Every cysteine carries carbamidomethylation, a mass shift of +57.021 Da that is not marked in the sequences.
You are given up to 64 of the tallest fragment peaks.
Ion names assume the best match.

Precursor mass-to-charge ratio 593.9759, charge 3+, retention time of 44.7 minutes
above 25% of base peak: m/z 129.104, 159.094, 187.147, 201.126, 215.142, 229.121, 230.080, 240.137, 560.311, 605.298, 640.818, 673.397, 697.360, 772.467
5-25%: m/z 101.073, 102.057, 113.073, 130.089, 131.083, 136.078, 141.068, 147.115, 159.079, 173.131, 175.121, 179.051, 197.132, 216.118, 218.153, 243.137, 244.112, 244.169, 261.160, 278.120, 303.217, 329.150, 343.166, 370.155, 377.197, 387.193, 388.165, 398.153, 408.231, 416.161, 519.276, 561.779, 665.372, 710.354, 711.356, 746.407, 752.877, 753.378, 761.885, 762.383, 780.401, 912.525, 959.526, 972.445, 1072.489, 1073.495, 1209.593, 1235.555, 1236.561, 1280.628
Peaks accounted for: {"y1": 147.115, "y2": 261.160, "y2^2+": 131.083, "y3": 408.231, "y5": 665.372, "y6": 780.401, "y9^2+": 561.779, "y10": 1209.593, "y10^2+": 605.298, "y11": 1280.628, "y11^2+": 640.818, "y12^2+": 697.360, "y13^2+": 761.885, "b2": 159.079, "b4": 387.193, "y1-18": 129.104, "y1-17": 130.089, "y6-18": 762.383, "y13-18^2+": 752.877, "y13-17^2+": 753.378, "b2-18": 141.068, "b3-18": 240.137, "internal NDL": 343.166, "E immonium": 102.057}
Top candidate: GTVEIASNDLDKEFNK
Chance of being right: 90%
Molecular formula: C76H122N20O29 | Mass error: +20.9 ppm | Share of listed intensity explained: 34% | Cleavages seen: 11 of 15 | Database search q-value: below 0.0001 | Taxon: Carnobacterium divergens | Measured neutral mass: 1778.906 Da | Residues whose order the peaks leave open: G1-T2, N8-L10, K12-E13

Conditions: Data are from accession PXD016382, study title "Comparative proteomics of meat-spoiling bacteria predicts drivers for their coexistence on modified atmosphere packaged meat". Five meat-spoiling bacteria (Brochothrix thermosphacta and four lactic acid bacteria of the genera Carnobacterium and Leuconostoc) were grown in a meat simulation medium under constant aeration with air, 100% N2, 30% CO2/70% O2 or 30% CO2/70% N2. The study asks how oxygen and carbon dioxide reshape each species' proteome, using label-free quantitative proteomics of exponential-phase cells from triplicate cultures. Protease: trypsin. The instrument in this experiment was Q Exactive HF-X; ions were fragmented by HCD.